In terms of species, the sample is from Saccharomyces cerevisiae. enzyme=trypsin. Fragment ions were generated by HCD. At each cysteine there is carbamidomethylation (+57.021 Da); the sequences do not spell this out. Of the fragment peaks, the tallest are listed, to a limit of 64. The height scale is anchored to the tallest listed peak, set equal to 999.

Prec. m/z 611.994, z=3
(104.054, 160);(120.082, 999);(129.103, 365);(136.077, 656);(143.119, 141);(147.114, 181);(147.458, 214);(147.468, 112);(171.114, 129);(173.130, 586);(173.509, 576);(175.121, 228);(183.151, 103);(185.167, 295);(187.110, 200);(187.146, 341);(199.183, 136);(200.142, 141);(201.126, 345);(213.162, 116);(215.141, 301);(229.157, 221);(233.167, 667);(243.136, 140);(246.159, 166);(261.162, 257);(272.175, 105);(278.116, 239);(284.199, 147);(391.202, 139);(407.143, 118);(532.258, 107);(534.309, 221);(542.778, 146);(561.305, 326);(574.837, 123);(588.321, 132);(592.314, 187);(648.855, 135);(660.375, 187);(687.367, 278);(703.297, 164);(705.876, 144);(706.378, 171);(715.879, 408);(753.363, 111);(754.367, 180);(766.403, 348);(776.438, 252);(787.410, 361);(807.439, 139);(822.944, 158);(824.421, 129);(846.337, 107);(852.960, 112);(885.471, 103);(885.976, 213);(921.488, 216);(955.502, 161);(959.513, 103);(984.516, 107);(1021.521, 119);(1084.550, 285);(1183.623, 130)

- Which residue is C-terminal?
  Arginine (R)

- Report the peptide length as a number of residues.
  Number of residues: 15.

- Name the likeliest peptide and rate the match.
  1. FLYNLVESSHDLQLR (99%)

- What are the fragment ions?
  120.082 imm(F)
136.077 imm(Y)
175.121 y1
233.167 a2
261.162 b2
391.202 internal LYN
542.778 y9^2
592.314 y10^2
648.855 y11^2
705.876 y12^2
706.378 y12^2 13C
787.410 y13^2
955.502 y8
1084.550 y9
1183.623 y10

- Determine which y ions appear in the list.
  y1, y8, y9, y10, y11, y12 and y13.

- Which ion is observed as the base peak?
  At m/z 120.082: imm(F), corresponding to the immonium ion of phenylalanine.